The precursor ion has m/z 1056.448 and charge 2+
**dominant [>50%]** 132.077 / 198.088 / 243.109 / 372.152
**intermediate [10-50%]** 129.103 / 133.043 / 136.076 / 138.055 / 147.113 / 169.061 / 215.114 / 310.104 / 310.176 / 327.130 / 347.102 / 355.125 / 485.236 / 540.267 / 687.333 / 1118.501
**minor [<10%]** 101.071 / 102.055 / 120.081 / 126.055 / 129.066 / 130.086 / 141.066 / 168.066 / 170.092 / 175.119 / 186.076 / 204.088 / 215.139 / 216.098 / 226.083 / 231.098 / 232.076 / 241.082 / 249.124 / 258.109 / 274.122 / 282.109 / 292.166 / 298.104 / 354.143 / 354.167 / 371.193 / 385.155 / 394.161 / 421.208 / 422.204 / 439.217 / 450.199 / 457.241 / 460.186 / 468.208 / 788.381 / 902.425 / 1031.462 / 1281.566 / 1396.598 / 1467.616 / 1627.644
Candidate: (cam)-GQELC(cam)ADYSENTFTEYK, 60%
Observed mass: 2110.881 Da
Explained peaks: 101.071 is imm(Q), 102.055 is imm(E), 120.081 is imm(F), 129.103 is y1-H2O+, 130.086 is y1-NH3+, 133.043 is imm(C(cam)), 136.076 is imm(Y), 147.113 is y1+, 198.088 is int(NT-H2O), 215.114 is a2+, 216.098 is int(NT), 226.083 is b2-NH3+, 231.098 is int(TE), 232.076 is int(C(cam)A), 243.109 is b2+, 249.124 is int(TF), 258.109 is int(QE), 274.122 is int(LC(cam)), 292.166 is y2-H2O+, 310.176 is y2+, 347.102 is int(C(cam)AD), 354.143 is b3-H2O+, 355.125 is b3-NH3+, 371.193 is int(QEL), 372.152 is b3+, 394.161 is int(TEY), 421.208 is y3-H2O+, 439.217 is y3+, 457.241 is a4+, 460.186 is int(LC(cam)AD), 468.208 is b4-NH3+, 485.236 is b4+, 540.267 is y4+, 687.333 is y5+, 788.381 is y6+, 902.425 is y7+, 1031.462 is y8+, 1118.501 is y9+, 1281.566 is y10+, 1396.598 is y11+, 1467.616 is y12+

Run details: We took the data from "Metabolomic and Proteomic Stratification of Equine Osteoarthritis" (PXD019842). The analysed material came from Equus caballus. Recorded for this sample: material: synovial fluid; extract: native (no depletion). Proteins were subjected to digestion with trypsin. Source instrument: Q Exactive.